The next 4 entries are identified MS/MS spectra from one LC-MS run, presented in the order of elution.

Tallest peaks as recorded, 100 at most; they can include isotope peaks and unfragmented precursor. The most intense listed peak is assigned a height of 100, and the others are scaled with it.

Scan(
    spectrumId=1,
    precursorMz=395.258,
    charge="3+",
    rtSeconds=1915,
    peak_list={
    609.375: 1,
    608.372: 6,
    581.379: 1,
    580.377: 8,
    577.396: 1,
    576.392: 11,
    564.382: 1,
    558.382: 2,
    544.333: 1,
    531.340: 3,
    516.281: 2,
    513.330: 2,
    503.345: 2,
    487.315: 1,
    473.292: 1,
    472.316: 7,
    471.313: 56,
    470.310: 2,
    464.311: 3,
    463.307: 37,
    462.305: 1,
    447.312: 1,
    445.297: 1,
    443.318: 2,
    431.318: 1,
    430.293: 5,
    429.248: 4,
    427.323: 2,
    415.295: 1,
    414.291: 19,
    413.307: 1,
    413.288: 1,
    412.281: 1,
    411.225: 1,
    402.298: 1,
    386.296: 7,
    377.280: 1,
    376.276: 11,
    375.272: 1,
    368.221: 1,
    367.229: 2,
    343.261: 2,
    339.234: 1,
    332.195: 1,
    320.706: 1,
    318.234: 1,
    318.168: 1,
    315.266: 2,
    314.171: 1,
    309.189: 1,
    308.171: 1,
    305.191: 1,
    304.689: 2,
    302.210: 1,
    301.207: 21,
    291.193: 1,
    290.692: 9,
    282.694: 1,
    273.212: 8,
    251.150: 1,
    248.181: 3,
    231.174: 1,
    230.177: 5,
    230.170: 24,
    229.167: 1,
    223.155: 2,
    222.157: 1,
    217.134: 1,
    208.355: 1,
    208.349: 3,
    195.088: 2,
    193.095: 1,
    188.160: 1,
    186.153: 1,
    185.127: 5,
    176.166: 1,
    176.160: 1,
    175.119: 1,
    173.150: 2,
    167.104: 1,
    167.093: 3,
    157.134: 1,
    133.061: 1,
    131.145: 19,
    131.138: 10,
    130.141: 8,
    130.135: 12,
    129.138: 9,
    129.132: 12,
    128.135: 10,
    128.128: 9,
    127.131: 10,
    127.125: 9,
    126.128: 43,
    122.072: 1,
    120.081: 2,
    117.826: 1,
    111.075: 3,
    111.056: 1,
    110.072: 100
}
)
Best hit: [TMT6plex]-AIGHLSK[TMT6plex]
Posterior probability: 98%
Not ruled out: none close
Order taken from the database: none
Matched peaks: H immonium 110.072; H immonium isotope 111.075; reporter 126.128; reporter 127.125; reporter 127.131; reporter 128.128; reporter 128.135; reporter 129.132; reporter 129.138; reporter 130.135; reporter 130.141; reporter 131.138; reporter 131.145; internal-GH-CO 167.093; internal-GH 195.088; y2-H2O++ 223.155; tag ion 230.170; tag ion isotope 231.174; internal-HL 251.150; a1 273.212; b1 301.207; b1 isotope 302.210; b4++ 304.689; b4++ isotope 305.191; internal-IGH 308.171; y1 376.276; y1 isotope 377.280; a2 386.296; b2 414.291; b2 isotope 415.295; a3 443.318; y2-H2O 445.297; y2 463.307; y2 isotope 464.311; b3 471.313; b3 isotope 472.316; y3-H2O 558.382; y3 576.392; y3 isotope 577.396; a4 580.377; a4 isotope 581.379; b4 608.372; b4 isotope 609.375

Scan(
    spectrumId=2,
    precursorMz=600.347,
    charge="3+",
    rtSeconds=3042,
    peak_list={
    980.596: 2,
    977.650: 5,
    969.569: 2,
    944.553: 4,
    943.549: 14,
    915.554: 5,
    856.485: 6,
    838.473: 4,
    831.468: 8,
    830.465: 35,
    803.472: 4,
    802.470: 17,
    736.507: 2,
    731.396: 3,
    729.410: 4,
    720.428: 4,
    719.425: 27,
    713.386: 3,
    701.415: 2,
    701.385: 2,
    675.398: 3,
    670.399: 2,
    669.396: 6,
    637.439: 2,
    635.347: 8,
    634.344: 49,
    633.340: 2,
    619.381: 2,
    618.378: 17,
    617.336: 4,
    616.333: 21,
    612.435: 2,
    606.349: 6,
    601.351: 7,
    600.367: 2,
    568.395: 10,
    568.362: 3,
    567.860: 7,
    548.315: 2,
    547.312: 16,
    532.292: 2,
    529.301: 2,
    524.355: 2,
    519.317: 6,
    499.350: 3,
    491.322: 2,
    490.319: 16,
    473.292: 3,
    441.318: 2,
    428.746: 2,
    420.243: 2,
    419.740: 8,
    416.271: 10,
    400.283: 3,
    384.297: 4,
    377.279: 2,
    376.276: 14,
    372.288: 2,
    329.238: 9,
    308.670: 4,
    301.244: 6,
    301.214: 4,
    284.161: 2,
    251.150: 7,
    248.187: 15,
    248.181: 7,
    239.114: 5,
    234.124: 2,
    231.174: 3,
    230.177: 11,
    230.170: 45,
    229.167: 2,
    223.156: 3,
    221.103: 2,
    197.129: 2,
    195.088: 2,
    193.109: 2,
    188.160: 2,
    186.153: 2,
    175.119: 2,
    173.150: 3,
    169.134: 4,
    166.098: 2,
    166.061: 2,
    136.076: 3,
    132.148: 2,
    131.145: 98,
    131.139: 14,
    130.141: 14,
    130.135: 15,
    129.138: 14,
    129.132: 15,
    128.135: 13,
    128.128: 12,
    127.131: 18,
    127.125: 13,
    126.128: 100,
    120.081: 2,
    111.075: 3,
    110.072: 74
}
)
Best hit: [TMT6plex]-VSMSPVLHTQNK[TMT6plex]
Posterior probability: 99%
Not ruled out: none close
Order taken from the database: none
Matched peaks: H immonium 110.072; H immonium isotope 111.075; reporter 126.128; reporter 127.125; reporter 127.131; reporter 128.128; reporter 128.135; reporter 129.132; reporter 129.138; reporter 130.135; reporter 130.141; reporter 131.139; reporter 131.145; reporter isotope 132.148; internal-PV-CO 169.134; internal-PV 197.129; internal-HT-H2O 221.103; internal-LH-CO 223.156; tag ion 230.170; tag ion isotope 231.174; internal-HT 239.114; internal-LH 251.150; internal-SPV 284.161; a1 301.244; b1 329.238; y1 376.276; y1 isotope 377.279; b2 416.271; y5-H2O++ 419.740; y5-H2O++ isotope 420.243; y5++ 428.746; y2-NH3 473.292; y2 490.319; y2 isotope 491.322; a3 519.317; b3-H2O 529.301; b3 547.312; b3 isotope 548.315; y3-H2O 600.367; a4 606.349; b4-H2O 616.333; b4-H2O isotope 617.336; y3 618.378; y3 isotope 619.381; b4 634.344; b4 isotope 635.347; y4-H2O 701.415; b5-H2O 713.386; y4 719.425; y4 isotope 720.428; b5 731.396; a6 802.470; a6 isotope 803.472; b6 830.465; b6 isotope 831.468; y5-H2O 838.473; y5 856.485; a7 915.554; b7 943.549; b7 isotope 944.553; y6 969.569

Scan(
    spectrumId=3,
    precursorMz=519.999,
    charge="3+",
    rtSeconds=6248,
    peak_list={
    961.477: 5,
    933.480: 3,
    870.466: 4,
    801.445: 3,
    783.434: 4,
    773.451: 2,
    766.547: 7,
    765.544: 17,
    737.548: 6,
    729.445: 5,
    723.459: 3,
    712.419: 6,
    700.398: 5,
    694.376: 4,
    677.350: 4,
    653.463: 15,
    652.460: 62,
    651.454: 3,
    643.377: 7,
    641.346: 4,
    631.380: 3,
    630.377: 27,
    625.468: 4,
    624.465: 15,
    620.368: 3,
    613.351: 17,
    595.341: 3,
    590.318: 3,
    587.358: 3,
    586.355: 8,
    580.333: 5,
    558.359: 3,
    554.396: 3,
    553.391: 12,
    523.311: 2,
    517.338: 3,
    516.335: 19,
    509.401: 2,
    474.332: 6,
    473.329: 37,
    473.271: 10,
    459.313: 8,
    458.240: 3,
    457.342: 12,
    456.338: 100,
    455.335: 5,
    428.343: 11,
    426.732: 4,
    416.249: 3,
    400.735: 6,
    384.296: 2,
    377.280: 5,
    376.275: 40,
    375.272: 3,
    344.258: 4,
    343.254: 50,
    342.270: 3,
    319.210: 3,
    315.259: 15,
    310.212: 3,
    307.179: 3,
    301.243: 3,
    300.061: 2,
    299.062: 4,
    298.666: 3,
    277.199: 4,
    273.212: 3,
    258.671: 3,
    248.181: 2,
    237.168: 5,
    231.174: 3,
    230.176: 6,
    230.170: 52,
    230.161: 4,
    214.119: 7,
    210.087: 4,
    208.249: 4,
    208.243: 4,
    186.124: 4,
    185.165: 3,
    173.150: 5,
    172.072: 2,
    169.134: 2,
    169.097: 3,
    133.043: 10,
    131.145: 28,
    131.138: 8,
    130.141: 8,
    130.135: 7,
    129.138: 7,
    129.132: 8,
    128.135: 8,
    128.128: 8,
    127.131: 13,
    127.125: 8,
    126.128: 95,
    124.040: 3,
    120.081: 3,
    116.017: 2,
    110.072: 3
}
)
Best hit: [TMT6plex]-LIPVLVNGM[Oxidation]K[TMT6plex]
Posterior probability: 99%
Not ruled out: none close
Order taken from the database: none
Matched peaks: reporter 126.128; reporter 127.125; reporter 127.131; reporter 128.128; reporter 128.135; reporter 129.132; reporter 129.138; reporter 130.135; reporter 130.141; reporter 131.138; reporter 131.145; internal-NG 172.072; internal-VN-CO 186.124; internal-VN 214.119; tag ion 230.170; tag ion isotope 231.174; internal-IPV 310.212; a1 315.259; b1 343.254; b1 isotope 344.258; y1 376.275; y1 isotope 377.280; a2 428.343; b2 456.338; b2 isotope 457.342; y2-CH4SO 459.313; y3-CH4SO 516.335; y3-CH4SO isotope 517.338; y2 523.311; b3 553.391; b3 isotope 554.396; y3 580.333; a4 624.465; a4 isotope 625.468; y4-CH4SO 630.377; y4-CH4SO isotope 631.380; b4 652.460; b4 isotope 653.463; y4-NH3 677.350; y4 694.376; y5-CH4SO 729.445; a5 737.548; b5 765.544; b5 isotope 766.547

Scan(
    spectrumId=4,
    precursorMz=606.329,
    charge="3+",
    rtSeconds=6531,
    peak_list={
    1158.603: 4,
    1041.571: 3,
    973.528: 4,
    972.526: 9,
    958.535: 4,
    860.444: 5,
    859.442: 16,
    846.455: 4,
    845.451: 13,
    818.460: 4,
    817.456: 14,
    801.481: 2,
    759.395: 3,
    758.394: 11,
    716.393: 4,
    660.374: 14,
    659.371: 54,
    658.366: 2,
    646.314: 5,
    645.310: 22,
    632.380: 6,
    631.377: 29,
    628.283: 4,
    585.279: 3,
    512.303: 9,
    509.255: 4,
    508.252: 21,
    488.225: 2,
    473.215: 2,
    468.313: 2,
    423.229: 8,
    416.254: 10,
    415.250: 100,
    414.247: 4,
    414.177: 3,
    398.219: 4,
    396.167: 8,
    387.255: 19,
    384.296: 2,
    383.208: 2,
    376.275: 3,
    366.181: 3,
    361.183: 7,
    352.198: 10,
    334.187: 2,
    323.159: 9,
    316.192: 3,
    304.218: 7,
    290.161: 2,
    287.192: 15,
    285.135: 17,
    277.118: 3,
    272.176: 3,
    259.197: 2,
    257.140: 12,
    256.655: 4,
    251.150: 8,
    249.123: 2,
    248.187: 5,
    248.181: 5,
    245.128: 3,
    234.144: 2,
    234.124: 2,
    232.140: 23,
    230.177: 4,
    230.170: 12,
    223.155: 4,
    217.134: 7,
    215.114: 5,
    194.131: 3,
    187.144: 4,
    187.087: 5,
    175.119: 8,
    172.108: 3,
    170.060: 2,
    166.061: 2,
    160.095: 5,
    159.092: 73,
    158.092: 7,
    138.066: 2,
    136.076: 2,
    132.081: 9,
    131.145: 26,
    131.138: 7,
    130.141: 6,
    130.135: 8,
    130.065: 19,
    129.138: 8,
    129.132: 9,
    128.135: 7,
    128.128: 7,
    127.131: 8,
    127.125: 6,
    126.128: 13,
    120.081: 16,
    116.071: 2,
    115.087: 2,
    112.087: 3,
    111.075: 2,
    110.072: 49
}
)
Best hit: [TMT6plex]-GQPFWLTLHFEGR
Posterior probability: 99%
Not ruled out: none close
Order taken from the database: none
Matched peaks: H immonium 110.072; H immonium isotope 111.075; R-NH3 immonium 112.087; F immonium 120.081; reporter 126.128; reporter 127.125; reporter 127.131; reporter 128.128; reporter 128.135; reporter 129.132; reporter 129.138; reporter 130.135; reporter 130.141; reporter 131.138; reporter 131.145; y1-NH3 158.092; W immonium 159.092; W immonium isotope 160.095; y1 175.119; y2-NH3 215.114; internal-PF-CO 217.134; internal-LH-CO 223.155; tag ion 230.170; y2 232.140; internal-PF 245.128; internal-FE-CO 249.123; internal-LH 251.150; internal-HF-CO 257.140; a1 259.197; internal-FE 277.118; internal-HF 285.135; b1 287.192; y5++ 323.159; internal-TLH-H2O 334.187; internal-TLH 352.198; y3 361.183; a2 387.255; internal-HFE-H2O 396.167; internal-LHF 398.219; internal-HFE 414.177; b2 415.250; b2 isotope 416.254; y4 508.252; y4 isotope 509.255; b3 512.303; y5-NH3 628.283; a4 631.377; a4 isotope 632.380; y5 645.310; y5 isotope 646.314; b4 659.371; b4 isotope 660.374; y6 758.394; y6 isotope 759.395; a5 817.456; a5 isotope 818.460; b5 845.451; b5 isotope 846.455; y7 859.442; y7 isotope 860.444; b6 958.535; y8 972.526; y8 isotope 973.528; b7-H2O 1041.571; y9 1158.603

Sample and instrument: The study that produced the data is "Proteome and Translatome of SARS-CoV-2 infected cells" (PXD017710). Organism: Homo sapiens. The sample: run type: fraction series; material: cells; fraction: 8. Digestion: trypsin. Precursors were fragmented using HCD; instrument: Q Exactive HF.